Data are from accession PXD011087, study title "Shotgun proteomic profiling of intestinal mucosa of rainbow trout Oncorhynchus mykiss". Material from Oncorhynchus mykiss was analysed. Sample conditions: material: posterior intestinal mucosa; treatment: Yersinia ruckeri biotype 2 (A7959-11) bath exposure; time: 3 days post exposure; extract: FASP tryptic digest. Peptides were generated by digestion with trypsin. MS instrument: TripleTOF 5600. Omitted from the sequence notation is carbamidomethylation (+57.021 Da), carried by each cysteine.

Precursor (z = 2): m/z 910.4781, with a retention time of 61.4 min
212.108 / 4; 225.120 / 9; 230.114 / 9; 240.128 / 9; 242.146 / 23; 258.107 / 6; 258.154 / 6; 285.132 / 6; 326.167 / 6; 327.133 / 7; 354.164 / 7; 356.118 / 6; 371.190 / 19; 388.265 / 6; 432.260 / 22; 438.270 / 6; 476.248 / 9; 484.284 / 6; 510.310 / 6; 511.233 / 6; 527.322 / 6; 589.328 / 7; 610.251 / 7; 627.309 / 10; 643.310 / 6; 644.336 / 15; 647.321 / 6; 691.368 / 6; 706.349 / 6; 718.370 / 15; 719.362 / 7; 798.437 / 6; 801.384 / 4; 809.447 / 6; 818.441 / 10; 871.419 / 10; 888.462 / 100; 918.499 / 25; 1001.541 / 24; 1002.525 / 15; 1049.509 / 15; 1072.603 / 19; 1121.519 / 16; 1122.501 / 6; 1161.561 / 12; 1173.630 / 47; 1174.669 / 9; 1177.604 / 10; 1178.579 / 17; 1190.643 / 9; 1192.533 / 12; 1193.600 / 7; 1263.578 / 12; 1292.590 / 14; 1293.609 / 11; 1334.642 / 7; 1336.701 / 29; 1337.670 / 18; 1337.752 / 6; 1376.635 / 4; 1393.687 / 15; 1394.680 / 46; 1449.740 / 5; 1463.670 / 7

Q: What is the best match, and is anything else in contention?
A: LQELYTAIPFPDKER, probability 0.99

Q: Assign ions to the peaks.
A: 225.120 = b2-NH3, 242.146 = b2, 354.164 = b3-NH3, 371.190 = b3, 432.260 = y3, 484.284 = b4, 627.309 = y5-NH3, 644.336 = y5, 871.419 = y7-NH3, 888.462 = y7, 1001.541 = y8, 1173.630 = y10, 1336.701 = y11

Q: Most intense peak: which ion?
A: The peak at m/z 888.462 comes from y7, that is, the last 7 residues (PFPDKER), charge 1+.

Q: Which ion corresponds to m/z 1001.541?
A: That peak, m/z 1001.541, is y8: the last 8 residues (IPFPDKER), charge 1+.